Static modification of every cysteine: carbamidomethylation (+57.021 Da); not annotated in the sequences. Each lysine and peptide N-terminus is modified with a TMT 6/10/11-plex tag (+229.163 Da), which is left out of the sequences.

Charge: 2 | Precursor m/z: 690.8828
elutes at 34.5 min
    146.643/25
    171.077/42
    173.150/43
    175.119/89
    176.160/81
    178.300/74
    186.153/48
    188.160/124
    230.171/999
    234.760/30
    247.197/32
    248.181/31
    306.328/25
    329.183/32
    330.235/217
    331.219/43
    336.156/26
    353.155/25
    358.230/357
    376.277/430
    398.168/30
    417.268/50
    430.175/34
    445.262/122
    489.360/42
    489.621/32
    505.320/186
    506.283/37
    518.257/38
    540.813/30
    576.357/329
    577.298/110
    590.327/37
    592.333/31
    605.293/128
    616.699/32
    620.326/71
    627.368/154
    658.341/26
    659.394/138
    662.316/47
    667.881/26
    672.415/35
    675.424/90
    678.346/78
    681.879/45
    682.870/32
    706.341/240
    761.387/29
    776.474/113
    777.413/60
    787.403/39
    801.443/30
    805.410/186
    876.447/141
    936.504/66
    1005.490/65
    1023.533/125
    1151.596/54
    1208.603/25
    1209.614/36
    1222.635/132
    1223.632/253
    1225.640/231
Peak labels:
intact tag 230.171
a1 330.235
b1 358.230
y1 376.277
a2 417.268
b2 445.262
y2 505.320
y3 576.357
a3 577.298
b3 605.293
y4 675.424
a4 678.346
precursor-H2O(2+) 681.879
b4 706.341
y5 776.474
a5 777.413
b5-H2O 787.403
b5 805.410
b6 876.447
y6 936.504
b7 1005.490
y7 1023.533
Candidate sequences:
1. QSCTVAEK - secure, 99%
Modified residues: only the fixed ones
Formula: C52[13C]8H103N13[15N]2O19S
Share of listed intensity explained: 63%
From protein: Importin-4 (Ipo4, Q8VI75)
Protein positions: 869-876
Taxon: Mus musculus
Order not fixed by the main ion series: none

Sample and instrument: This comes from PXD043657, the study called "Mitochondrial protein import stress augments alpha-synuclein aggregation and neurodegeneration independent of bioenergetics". Material from Mus musculus was analysed. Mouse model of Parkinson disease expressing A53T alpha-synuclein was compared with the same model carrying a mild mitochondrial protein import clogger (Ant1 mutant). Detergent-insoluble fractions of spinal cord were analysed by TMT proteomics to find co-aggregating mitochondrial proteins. Experimental condition: material: spinal cord, Triton X-100 insoluble fraction; extract: 0.5% Triton X-100 insoluble fraction. The proteins were cleaved with trypsin. The peptides were measured on Orbitrap Fusion Lumos.